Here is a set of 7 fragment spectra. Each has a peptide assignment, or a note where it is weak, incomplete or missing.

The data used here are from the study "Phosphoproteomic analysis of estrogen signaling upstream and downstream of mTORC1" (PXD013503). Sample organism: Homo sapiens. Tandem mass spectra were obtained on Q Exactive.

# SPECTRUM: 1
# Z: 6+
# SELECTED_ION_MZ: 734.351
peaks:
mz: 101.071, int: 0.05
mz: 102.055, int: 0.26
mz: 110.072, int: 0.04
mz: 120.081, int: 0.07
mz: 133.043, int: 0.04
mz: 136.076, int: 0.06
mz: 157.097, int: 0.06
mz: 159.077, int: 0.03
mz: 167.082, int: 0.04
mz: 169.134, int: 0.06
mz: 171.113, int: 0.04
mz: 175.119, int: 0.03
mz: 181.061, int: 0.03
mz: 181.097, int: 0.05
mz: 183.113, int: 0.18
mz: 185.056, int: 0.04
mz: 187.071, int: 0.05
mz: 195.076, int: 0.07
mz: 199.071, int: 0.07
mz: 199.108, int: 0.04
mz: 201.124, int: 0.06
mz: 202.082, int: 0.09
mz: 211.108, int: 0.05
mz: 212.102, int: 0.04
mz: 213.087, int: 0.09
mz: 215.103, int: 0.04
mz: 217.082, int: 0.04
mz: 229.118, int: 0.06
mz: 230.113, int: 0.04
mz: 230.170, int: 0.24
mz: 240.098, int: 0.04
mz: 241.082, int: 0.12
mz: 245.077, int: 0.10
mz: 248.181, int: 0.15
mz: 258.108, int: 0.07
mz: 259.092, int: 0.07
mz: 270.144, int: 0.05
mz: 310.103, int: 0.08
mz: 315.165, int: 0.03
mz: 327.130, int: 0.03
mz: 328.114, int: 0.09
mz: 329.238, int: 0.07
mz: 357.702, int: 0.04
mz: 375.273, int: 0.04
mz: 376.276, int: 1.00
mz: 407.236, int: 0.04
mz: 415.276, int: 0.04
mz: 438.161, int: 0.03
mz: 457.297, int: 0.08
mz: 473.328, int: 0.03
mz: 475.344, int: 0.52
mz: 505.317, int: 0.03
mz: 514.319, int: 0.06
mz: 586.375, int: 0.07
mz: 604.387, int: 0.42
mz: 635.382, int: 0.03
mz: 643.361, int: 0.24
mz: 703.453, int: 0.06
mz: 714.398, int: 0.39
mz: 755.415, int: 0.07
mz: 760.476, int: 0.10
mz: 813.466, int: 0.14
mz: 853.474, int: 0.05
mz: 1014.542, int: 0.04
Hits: none found

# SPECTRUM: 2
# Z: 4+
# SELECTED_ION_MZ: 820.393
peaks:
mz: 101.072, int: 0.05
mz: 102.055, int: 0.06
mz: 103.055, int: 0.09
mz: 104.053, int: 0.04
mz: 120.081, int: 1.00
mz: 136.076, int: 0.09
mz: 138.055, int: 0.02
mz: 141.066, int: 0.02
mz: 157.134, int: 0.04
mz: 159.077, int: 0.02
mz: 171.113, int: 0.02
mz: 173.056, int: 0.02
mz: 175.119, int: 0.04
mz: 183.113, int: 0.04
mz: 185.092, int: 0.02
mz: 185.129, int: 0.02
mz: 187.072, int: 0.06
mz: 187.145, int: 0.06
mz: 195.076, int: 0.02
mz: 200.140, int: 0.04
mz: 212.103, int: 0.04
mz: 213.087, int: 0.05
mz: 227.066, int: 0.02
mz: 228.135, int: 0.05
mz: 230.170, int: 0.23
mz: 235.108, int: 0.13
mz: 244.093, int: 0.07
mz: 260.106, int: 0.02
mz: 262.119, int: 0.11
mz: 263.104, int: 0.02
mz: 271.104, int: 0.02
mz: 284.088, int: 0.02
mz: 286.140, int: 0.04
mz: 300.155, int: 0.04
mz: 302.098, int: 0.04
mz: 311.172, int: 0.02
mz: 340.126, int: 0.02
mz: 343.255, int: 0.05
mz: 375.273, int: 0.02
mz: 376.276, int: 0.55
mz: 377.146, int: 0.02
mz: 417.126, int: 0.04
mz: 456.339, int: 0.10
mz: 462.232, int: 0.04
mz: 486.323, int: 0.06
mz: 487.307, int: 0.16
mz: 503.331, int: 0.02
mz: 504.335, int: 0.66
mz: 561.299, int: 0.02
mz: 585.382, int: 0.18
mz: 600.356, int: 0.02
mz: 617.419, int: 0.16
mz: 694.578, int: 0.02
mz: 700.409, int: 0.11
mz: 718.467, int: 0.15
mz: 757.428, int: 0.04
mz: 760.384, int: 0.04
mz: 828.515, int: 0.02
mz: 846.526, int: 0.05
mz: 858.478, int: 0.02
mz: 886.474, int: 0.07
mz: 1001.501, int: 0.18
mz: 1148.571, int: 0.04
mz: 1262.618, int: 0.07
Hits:
* (+229.16)-LLEDGEDFNLGDALDSSNS(+79.97)MQTIQK(+229.16), probability 35%
* (+229.16)-LLEDGEDFNLGDALDS(+79.97)SNSMQTIQK(+229.16), probability 30%
* (+229.16)-LLEDGEDFNLGDALDSS(+79.97)NSMQTIQK(+229.16), probability 30%
The peaks do not settle the modification site.
Peaks accounted for, assuming the first:
- 120.081: imm(F)
- 504.335: y2
- 376.276: y1
- 230.170: tag ion
- 1001.501: b7
- 585.382: b3
- 487.307: y2-NH3
- 617.419: y3
- 718.467: y4
- 235.108: int DF-CO
- 700.409: b4
- 262.119: int FN
- 456.339: b2
- 886.474: b6
- 1262.618: b9
- 244.093: int GDA
- 102.055: imm(E)
- 187.072: int GE
- 486.323: y2-H2O
- 101.072: imm(Q)
- 228.135: int NL
- 846.526: y5
- 343.255: b1
- 157.134: int AL-CO
- 300.155: int DAL
- 104.053: imm(M)
- 286.140: int LGD
- 200.140: int NL-CO
- 417.126: int DGED
- 757.428: b5
- 302.098: int EDG
- 1148.571: b8
- 377.146: int DFN
- 159.077: int GE-CO
- 263.104: int DF
- 858.478: a6
- 173.056: int DG
- 284.088: int EDG-H2O
- 171.113: int LG
- 828.515: y5-H2O
- 185.129: int AL
- 260.106: int MQ

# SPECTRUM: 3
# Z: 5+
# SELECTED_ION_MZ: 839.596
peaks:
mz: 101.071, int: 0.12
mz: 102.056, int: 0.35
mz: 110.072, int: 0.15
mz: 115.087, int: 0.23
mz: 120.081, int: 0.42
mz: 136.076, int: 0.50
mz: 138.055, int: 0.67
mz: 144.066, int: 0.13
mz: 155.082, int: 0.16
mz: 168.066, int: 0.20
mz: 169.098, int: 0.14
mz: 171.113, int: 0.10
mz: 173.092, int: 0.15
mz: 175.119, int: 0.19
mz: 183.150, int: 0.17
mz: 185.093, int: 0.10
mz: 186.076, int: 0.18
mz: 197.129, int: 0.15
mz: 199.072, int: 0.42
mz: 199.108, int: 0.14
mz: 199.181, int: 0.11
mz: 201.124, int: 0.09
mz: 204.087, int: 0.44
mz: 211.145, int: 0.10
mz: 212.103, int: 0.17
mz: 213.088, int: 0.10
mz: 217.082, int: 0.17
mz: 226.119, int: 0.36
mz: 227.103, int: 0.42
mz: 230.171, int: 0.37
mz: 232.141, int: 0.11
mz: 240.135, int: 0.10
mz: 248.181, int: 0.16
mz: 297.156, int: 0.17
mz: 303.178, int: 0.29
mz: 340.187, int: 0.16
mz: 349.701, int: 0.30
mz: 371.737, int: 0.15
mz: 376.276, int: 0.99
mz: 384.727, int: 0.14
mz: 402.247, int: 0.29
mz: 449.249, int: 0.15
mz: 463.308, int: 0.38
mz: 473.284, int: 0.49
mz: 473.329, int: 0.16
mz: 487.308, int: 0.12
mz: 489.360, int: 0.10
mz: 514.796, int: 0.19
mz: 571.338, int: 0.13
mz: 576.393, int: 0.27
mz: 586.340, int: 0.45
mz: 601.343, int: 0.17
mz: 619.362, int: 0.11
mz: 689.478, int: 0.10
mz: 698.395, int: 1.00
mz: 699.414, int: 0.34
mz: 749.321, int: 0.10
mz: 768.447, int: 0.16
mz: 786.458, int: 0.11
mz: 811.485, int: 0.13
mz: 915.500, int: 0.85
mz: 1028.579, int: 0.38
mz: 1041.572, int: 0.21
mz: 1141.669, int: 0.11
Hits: unknown

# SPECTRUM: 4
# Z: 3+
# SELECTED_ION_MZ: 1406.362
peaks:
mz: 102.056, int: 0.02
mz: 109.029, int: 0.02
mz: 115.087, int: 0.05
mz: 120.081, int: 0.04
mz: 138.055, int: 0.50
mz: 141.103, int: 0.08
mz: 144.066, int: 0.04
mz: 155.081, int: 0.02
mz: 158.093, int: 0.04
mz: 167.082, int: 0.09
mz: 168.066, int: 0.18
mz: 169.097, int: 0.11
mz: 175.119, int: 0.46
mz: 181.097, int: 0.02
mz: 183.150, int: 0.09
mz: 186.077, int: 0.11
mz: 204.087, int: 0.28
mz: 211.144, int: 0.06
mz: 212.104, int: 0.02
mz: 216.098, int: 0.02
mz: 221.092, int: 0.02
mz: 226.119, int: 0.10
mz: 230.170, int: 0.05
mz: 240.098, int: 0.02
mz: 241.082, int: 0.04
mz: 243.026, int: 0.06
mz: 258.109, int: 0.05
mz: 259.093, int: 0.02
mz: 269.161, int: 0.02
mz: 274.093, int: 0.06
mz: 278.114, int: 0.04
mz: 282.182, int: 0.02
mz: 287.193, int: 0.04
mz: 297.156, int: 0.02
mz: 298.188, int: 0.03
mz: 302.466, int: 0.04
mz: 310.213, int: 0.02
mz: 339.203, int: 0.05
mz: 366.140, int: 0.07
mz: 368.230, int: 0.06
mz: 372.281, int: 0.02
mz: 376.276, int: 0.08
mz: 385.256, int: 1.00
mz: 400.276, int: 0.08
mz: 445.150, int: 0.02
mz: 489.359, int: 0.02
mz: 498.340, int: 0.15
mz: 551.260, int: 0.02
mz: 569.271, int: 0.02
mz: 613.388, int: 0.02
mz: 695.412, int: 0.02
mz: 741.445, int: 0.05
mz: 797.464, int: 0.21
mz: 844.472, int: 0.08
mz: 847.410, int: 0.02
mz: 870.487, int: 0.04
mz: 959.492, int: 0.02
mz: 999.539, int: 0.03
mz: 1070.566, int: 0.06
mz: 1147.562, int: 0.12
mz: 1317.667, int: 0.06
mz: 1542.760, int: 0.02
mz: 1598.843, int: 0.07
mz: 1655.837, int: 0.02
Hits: unassigned

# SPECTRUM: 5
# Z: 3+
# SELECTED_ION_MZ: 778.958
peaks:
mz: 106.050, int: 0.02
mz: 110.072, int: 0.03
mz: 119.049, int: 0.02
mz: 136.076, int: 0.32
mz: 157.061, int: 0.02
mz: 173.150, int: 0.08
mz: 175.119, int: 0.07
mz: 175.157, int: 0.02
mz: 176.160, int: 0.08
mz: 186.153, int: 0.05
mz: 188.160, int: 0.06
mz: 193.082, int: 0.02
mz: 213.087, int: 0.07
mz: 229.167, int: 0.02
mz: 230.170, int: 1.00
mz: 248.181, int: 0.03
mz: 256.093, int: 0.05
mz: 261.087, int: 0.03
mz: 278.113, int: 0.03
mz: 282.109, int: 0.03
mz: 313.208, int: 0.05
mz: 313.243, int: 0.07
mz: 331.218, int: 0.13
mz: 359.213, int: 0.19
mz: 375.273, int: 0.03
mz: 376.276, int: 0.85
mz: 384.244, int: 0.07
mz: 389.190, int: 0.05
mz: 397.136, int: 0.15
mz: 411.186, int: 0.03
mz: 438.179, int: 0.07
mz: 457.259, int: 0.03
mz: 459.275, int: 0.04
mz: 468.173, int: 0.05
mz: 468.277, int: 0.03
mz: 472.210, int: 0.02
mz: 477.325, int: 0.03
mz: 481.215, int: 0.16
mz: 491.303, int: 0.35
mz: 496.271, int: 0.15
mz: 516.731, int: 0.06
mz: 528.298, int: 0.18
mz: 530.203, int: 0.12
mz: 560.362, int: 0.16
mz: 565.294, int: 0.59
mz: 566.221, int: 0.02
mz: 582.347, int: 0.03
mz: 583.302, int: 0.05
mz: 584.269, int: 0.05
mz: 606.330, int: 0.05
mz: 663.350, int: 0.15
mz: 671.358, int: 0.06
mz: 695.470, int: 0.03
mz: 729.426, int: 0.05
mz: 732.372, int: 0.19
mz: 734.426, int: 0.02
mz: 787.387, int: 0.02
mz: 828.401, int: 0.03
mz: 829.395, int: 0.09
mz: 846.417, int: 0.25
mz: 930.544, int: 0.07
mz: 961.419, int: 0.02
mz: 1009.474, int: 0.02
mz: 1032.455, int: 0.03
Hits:
* (+229.16)-EHS(+79.97)PDS(+79.97)DAYNS(+79.97)GDDK(+229.16), probability 99%
Peaks accounted for:
- 230.170: tag ion
- 376.276: y1
- 565.294: b3-H3PO4
- 491.303: y2
- 136.076: imm(Y)
- 846.417: y6-H3PO4
- 359.213: b1
- 732.372: y5-H3PO4
- 496.271: b2
- 663.350: y4
- 331.218: a1
- 530.203: b7-H3PO4++
- 213.087: int PD
- 438.179: b5++
- 606.330: y3
- 389.190: b5-H3PO4++
- 468.277: a2
- 110.072: imm(H)
- 278.113: int YN
- 1009.474: y7-H3PO4

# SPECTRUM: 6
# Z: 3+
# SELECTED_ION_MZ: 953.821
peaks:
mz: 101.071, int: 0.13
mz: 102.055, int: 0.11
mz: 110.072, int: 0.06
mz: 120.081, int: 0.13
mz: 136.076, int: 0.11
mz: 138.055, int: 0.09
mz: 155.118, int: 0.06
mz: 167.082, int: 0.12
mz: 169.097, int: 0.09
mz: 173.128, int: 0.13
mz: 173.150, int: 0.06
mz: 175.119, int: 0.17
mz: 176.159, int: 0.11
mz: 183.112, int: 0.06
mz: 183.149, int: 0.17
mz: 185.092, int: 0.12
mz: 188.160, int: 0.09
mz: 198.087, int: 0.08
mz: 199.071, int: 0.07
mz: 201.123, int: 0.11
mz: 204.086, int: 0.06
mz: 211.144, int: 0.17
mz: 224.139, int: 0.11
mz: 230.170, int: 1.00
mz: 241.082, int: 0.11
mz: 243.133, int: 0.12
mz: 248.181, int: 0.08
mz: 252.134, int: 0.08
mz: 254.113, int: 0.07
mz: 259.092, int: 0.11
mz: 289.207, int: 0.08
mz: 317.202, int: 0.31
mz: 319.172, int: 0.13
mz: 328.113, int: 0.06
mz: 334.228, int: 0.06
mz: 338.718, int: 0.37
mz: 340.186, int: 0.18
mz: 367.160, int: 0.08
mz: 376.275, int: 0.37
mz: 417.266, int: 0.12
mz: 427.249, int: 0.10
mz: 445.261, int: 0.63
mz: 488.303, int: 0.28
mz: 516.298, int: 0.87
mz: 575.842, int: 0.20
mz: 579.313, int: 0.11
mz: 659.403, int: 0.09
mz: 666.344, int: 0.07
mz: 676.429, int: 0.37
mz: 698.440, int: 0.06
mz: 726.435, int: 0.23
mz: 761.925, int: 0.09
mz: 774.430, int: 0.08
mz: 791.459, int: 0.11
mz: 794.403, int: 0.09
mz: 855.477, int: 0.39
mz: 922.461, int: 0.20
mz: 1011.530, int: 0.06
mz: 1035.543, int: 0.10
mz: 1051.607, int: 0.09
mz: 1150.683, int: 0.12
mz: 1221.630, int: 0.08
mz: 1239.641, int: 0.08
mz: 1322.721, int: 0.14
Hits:
* (+229.16)-SQAPLESS(+79.97)LDSLGDVFLDSGRK(+229.16), probability 65%
* (+229.16)-SQAPLES(+79.97)SLDSLGDVFLDSGRK(+229.16), probability 35%
The peaks do not settle the modification site.
Peaks accounted for, assuming the first:
- 230.170: tag ion
- 516.298: b3
- 445.261: b2
- 855.477: b6
- 376.275: y1
- 676.429: y4
- 338.718: y4++
- 317.202: b1
- 488.303: a3
- 726.435: b5
- 575.842: y8++
- 340.186: int PLE
- 183.149: int PL-CO
- 211.144: int PL
- 1322.721: y10
- 101.071: imm(Q)
- 120.081: imm(F)
- 173.128: int SL-CO
- 243.133: int LE
- 1150.683: y8
- 417.266: a2
- 791.459: y5
- 102.055: imm(E)
- 201.123: int SL
- 427.249: b2-H2O
- 761.925: y12++
- 659.403: y4-NH3
- 1051.607: y7
- 169.097: int AP
- 289.207: a1
- 1239.641: b10-H3PO4
- 774.430: y5-NH3
- 698.440: a5
- 1011.530: b8-H3PO4
- 183.112: int SL-H2O

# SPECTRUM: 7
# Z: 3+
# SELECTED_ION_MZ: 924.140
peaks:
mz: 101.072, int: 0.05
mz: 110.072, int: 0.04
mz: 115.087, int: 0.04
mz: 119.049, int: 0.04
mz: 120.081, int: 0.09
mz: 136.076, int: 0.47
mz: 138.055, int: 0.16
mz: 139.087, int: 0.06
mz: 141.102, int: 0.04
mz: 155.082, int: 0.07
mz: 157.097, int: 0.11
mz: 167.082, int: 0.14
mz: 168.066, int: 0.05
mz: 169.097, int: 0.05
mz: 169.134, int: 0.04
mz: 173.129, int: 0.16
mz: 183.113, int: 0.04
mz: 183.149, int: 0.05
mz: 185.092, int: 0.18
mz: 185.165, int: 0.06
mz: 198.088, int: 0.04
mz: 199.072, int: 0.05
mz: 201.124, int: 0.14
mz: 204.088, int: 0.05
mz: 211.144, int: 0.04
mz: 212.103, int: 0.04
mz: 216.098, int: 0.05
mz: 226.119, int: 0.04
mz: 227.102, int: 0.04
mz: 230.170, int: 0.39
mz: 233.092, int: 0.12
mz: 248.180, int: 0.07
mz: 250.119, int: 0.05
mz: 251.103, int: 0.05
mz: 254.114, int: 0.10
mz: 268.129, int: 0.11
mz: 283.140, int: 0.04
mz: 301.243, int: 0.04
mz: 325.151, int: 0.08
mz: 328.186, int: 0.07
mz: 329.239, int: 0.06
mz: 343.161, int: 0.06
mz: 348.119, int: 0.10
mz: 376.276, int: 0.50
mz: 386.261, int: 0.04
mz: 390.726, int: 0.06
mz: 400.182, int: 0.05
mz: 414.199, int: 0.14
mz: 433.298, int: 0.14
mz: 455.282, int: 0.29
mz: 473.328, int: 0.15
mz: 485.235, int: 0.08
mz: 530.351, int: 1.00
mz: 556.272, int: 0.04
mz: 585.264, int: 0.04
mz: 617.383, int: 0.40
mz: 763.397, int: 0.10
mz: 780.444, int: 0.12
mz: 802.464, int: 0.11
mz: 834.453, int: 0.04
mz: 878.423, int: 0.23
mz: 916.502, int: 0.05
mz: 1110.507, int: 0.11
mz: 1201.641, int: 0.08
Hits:
* (+229.16)-VGS(+79.97)PLDYSLVDLPSTNGQSPGK(+229.16) with an M+1 precursor, probability 99%
Peaks accounted for:
- 530.351: y3
- 376.276: y1
- 136.076: imm(Y)
- 617.383: y4
- 230.170: tag ion
- 455.282: b3-H3PO4
- 878.423: b6
- 185.092: int PS
- 173.129: int SL-CO
- 201.124: int SL
- 167.082: int PS-H2O
- 433.298: y2
- 233.092: int YS-H2O
- 780.444: b6-H3PO4
- 157.097: int PS-CO
- 802.464: y6
- 1110.507: b8-H2O
- 763.397: b5
- 1201.641: y10
- 328.186: int LVD
- 155.082: int PG
- 329.239: b1
- 400.182: int PSTN
- 251.103: int YS
- 916.502: y7
- 183.149: int PL-CO
- 101.072: imm(Q)
- 216.098: int TN
- 198.088: int TN-H2O
- 585.264: int PSTNGQ
- 301.243: a1
- 211.144: int PL
- 183.113: int SL-H2O
- 386.261: b2